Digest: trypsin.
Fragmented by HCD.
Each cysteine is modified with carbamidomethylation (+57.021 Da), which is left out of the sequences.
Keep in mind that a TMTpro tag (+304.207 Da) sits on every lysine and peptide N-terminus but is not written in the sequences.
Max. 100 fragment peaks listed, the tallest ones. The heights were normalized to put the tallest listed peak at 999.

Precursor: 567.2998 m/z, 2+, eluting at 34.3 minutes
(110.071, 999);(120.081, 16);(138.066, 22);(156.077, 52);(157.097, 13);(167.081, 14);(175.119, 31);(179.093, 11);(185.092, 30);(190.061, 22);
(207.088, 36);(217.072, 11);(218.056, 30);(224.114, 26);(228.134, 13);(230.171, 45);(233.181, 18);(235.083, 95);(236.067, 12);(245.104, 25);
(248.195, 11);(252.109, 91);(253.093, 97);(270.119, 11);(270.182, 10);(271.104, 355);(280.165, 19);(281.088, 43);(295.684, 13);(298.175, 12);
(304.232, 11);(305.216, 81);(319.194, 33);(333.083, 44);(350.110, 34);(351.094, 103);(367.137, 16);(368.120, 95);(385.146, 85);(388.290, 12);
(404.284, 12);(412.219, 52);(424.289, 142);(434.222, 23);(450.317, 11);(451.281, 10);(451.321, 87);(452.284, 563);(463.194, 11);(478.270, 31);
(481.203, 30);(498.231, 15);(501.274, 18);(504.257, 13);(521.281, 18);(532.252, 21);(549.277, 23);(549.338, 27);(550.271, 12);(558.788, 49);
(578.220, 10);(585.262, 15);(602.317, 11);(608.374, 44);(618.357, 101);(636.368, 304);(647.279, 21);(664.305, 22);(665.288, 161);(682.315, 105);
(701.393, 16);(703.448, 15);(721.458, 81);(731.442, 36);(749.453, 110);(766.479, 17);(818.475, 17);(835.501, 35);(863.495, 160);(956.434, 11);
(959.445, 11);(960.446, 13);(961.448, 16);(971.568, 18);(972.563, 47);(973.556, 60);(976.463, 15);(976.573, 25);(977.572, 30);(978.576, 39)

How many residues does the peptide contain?
Peptide length = 7 residues.

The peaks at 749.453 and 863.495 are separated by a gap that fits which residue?
The residue matching the gap of 114.042 is asparagine (N), residue mass 114.043.

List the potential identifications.
FPSINHD
How sure: 99%
Runners-up: nothing close

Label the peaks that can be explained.
110.071 is immonium H, 120.081 is immonium F, 157.097 is PS-CO internal, 167.081 is PS-H2O internal, 185.092 is PS internal, 224.114 is NH-CO internal, 228.134 is IN internal, 252.109 is NH internal, 253.093 is y2-H2O, 271.104 is y2, 280.165 is PSI-H2O internal, 298.175 is PSI internal, 305.216 is intact tag, 367.137 is y3-H2O, 368.120 is y3-NH3, 385.146 is y3, 412.219 is PSIN internal, 424.289 is a1, 452.284 is b1, 481.203 is y4-NH3, 498.231 is y4, 549.277 is PSINH internal, 549.338 is b2, 558.788 is parent-NH3^2, 585.262 is y5, 608.374 is a3, 618.357 is b3-H2O, 636.368 is b3, 664.305 is y6-H2O, 665.288 is y6-NH3, 682.315 is y6, 721.458 is a4, 731.442 is b4-H2O, 749.453 is b4, 835.501 is a5, 863.495 is b5

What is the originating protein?
CTP synthase 1 (CTPS1, P17812), residues 585 to 591.

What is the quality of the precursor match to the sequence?
The deviation from the calculated m/z of 567.2992 is +1.1 ppm.

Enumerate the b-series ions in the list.
b1, b2, b3, b4 and b5.